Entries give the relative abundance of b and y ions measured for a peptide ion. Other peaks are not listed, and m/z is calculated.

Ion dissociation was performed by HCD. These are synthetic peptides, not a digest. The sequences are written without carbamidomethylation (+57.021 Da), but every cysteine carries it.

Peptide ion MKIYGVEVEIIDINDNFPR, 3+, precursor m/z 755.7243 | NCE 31
175.119 [8] = y1
260.143 [7] = b2
272.172 [31] = y2
373.227 [6] = b3
381.680 [2] = y6^2+
411.215 [3] = b7^2+
419.240 [11] = y3
438.222 [4] = y7^2+
460.749 [2] = b8^2+
525.270 [13] = b9^2+
533.283 [29] = y4
536.290 [6] = b4
552.278 [2] = y9^2+
581.812 [4] = b10^2+
593.312 [3] = b5
648.310 [24] = y5
673.341 [2] = y11^2+
692.380 [18] = b6
695.868 [4] = b12^2+
752.410 [1] = b13^2+
762.353 [75] = y6
821.423 [17] = b7
865.441 [2] = y15^2+
875.437 [45] = y7
920.491 [17] = b8
990.464 [100] = y8
1003.515 [2] = y17^2+
1049.534 [56] = b9
1103.548 [40] = y9
1162.618 [27] = b10
1216.632 [10] = y10
1275.702 [4] = b11
1345.675 [4] = y11
1390.729 [12] = b12
1503.813 [1] = b13

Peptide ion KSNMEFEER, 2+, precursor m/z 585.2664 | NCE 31
175.119 [13] = y1
216.134 [6] = b2
304.162 [26] = y2
330.177 [2] = b3
433.204 [4] = y3
461.218 [2] = b4
580.273 [20] = y4
590.260 [3] = b5
709.315 [25] = y5
737.329 [2] = b6
840.356 [21] = y6
866.371 [7] = b7
954.399 [42] = y7
995.414 [3] = b8
1041.431 [100] = y8

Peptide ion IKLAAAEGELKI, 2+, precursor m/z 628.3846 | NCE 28
132.102 [2] = y1
242.186 [39] = b2
260.197 [13] = y2
355.270 [16] = b3
373.281 [8] = y3
426.307 [6] = b4
559.345 [8] = y5
562.837 [9] = b11^2+
568.382 [4] = b6
571.843 [38] = y11^2+
688.388 [7] = y6
697.424 [4] = b7
754.446 [2] = b8
759.425 [15] = y7
830.462 [26] = y8
883.488 [22] = b9
901.499 [50] = y9
996.572 [23] = b10
1014.583 [100] = y10
1124.667 [1] = b11
1142.678 [3] = y11

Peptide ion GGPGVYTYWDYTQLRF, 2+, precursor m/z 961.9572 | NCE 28
166.086 [3] = y1
212.103 [6] = b3
269.124 [52] = b4
322.187 [11] = y2
368.193 [72] = b5
435.271 [9] = y3
531.256 [25] = b6
563.330 [12] = y4
632.304 [12] = b7
664.378 [18] = y5
778.364 [3] = y11^2+
795.367 [7] = b8
827.441 [35] = y6
904.936 [53] = y14^2+
933.446 [6] = y15^2+
942.468 [44] = y7
981.446 [6] = b9
1096.473 [3] = b10
1128.547 [69] = y8
1291.611 [57] = y9
1392.658 [82] = y10
1555.722 [100] = y11
1654.790 [5] = y12
1711.812 [5] = y13

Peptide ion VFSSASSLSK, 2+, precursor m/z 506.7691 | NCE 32
147.113 [6] = y1
234.145 [10] = y2
247.144 [21] = b2
334.176 [3] = b3
347.229 [7] = y3
434.261 [5] = y4
521.293 [10] = y5
592.330 [12] = y6
679.362 [19] = y7
766.394 [100] = y8
913.463 [24] = y9

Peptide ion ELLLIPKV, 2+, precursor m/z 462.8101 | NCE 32
118.086 [2] = y1
243.134 [18] = b2
246.181 [16] = y2
343.234 [100] = y3
356.218 [6] = b3
456.318 [30] = y4
469.302 [1] = b4
569.402 [13] = y5
682.486 [10] = y6

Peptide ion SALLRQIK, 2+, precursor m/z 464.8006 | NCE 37
147.113 [44] = y1
159.076 [68] = b2
260.197 [11] = y2
271.176 [1] = b5^2+
272.160 [23] = b3
329.224 [6] = y5^2+
385.245 [3] = b4
385.766 [36] = y6^2+
388.255 [5] = y3
421.285 [26] = y7^2+
541.346 [50] = b5
544.357 [37] = y4
657.441 [99] = y5
669.404 [60] = b6
770.525 [100] = y6
782.488 [10] = b7
841.562 [15] = y7

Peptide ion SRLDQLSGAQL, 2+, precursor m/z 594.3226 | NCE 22
132.102 [11] = y1
244.140 [4] = b2
260.160 [48] = y2
331.198 [4] = y3
388.219 [11] = y4
429.227 [15] = b8^2+
464.746 [70] = b9^2+
472.251 [11] = b4
475.251 [22] = y5
528.775 [100] = b10^2+
588.335 [7] = y6
600.310 [19] = b5
713.394 [63] = b6
800.426 [52] = b7
857.448 [37] = b8
928.485 [100] = b9
1056.543 [26] = b10

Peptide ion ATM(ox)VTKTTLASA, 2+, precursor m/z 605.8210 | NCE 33
173.092 [14] = b2
177.087 [100] = y2
248.124 [13] = y3
320.127 [27] = b3
361.208 [1] = y4
419.196 [13] = b4
425.721 [3] = b8^2+
462.256 [1] = y5
482.263 [5] = b9^2+
517.781 [2] = b10^2+
520.244 [11] = b5
561.297 [4] = b11^2+
563.304 [1] = y6
570.302 [2] = y11^2+
648.339 [3] = b6
691.398 [7] = y7
749.386 [6] = b7
792.446 [18] = y8
850.434 [11] = b8
891.515 [11] = y9
963.518 [9] = b9
1034.555 [6] = b10
1038.550 [4] = y10

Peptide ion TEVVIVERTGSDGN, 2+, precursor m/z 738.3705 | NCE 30
133.061 [17] = y1
231.098 [96] = b2
305.109 [5] = y3
330.166 [100] = b3
429.234 [43] = b4
542.318 [11] = b5
550.210 [5] = y6
706.311 [13] = y7
835.354 [32] = y8
926.531 [8] = b8
934.422 [75] = y9
1047.506 [76] = y10
1146.575 [43] = y11
1245.643 [20] = y12

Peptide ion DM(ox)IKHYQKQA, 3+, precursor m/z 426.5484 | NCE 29
218.114 [18] = y2
263.070 [51] = b2
319.169 [29] = y5^2+
321.157 [16] = b5^2+
346.208 [29] = y3
376.154 [10] = b3
387.698 [34] = y6^2+
402.689 [5] = b6^2+
451.746 [33] = y7^2+
466.718 [10] = b7^2+
474.267 [21] = y4
504.249 [8] = b4
508.288 [100] = y8^2+
530.766 [39] = b8^2+
581.805 [17] = y9^2+
594.795 [16] = b9^2+
637.330 [17] = y5
641.308 [10] = b5
774.389 [15] = y6
932.429 [7] = b7

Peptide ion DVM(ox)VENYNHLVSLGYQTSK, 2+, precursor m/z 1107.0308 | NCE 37
147.113 [26] = y1
215.103 [45] = b2
234.145 [46] = y2
335.193 [51] = y3
362.138 [100] = b3
461.206 [16] = b4
463.251 [25] = y4
590.249 [6] = b5
626.314 [12] = y5
683.336 [33] = y6
796.420 [14] = y7
883.452 [51] = y8
982.520 [32] = y9
1095.604 [12] = y10
1118.457 [11] = b9
1231.541 [13] = b10
1232.663 [16] = y11
1330.610 [5] = b11